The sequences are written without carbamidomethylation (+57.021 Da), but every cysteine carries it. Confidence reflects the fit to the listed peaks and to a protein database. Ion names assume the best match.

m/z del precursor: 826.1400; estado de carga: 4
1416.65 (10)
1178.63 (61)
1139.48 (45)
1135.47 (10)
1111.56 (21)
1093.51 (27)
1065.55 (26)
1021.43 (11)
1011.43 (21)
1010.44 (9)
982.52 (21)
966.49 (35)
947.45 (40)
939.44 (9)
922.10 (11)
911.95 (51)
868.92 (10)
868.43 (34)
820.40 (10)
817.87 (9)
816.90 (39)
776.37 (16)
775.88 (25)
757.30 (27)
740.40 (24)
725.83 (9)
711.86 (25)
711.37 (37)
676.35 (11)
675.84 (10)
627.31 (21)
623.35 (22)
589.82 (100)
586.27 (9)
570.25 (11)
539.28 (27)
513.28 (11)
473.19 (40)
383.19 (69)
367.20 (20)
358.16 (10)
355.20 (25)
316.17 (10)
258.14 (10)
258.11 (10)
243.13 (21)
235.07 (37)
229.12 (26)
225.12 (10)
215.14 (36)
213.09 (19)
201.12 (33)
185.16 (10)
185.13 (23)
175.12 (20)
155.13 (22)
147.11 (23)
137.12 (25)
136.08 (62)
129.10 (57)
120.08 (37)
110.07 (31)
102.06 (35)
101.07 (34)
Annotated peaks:
mz,ion
147.11,y1 +K
623.35,y5
1178.63,y10
589.82,y10^2+
675.84,y12^2+ +GD
711.37,y13^2+ +A
775.88,y14^2+ +E
868.43,y16^2+ +GQ
911.95,y17^2+ +S
947.45,y18^2+ +A
539.28,b6
258.14,y2-18
1021.43,b11-17
129.10,a2
258.11,int EAG
383.19,int PN(+0.98)GI
101.07,immonium Q
102.06,immonium E
110.07,immonium H
676.35,y12^2+ isotope
Candidate peptides:
* GVPN(+0.98)GIPAEDSEQLASGQEAGDPGCLKPLHEK - 90%
Modifications: deamidation on N4; Molecular formula: C139H221N39O52S; Theoretical neutral mass: 3300.5569 Da; Matched intensity: 42%; Protein match: Integrin alpha-L (ITGAL, P20701); Order taken from the database: G1-I6, P7-L14, G17-Q18, G21-D22, P23-K27, P28-E31

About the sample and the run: The biological material was derived from Homo sapiens. Sample conditions: material: formalin-fixed paraffin-embedded tumor tissue; clinical group: diffuse large B-cell lymphoma; mixed: patient tumor and super-SILAC cell line standard; extract: tryptic peptides, strong anion exchange fractionation. Enzyme used for proteolysis: trypsin. Fragment ions were generated by HCD.